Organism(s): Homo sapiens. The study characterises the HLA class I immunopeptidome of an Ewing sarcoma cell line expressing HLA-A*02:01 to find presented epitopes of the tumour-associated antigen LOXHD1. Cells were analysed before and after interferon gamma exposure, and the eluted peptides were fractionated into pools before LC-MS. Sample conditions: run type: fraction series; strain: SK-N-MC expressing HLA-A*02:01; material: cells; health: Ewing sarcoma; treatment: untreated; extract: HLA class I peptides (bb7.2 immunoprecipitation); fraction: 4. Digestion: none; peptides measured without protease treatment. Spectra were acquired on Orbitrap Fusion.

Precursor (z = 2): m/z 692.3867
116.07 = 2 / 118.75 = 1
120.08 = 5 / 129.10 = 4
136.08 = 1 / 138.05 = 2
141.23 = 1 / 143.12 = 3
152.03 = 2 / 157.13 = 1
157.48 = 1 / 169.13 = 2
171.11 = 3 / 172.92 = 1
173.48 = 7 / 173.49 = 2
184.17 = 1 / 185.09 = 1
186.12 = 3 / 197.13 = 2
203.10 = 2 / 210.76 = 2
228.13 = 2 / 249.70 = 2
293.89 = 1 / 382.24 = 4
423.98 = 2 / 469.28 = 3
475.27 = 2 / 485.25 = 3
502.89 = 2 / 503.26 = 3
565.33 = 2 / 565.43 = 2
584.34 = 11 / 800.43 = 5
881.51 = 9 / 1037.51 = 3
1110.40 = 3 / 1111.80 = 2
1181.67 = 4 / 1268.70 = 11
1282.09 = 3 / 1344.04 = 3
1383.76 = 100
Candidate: GLGAGFPSIPVGKSP
Match probability: 90%
Mods: none | Mass error: +2.2 ppm | Intensity explained: 75% | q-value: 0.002 | Protein match: Protein LSM14 homolog B (LSM14B, Q9BX40) | Taxon: Homo sapiens | Neutral mass: 1382.759 Da
Labelled peaks:
m/z 116.07: y1
m/z 203.10: y2
m/z 584.34: y6
m/z 881.51: y9
m/z 171.11: b2
m/z 228.13: b3
m/z 503.26: b6
m/z 800.43: b9
m/z 1181.67: b13
m/z 1268.70: b14
m/z 185.09: y2-H2O
m/z 469.28: y5-H2O
m/z 485.25: b6-H2O
m/z 143.12: a2
m/z 475.27: a6
m/z 1383.76: prec
m/z 382.24: internal-PVGK
m/z 120.08: imm. F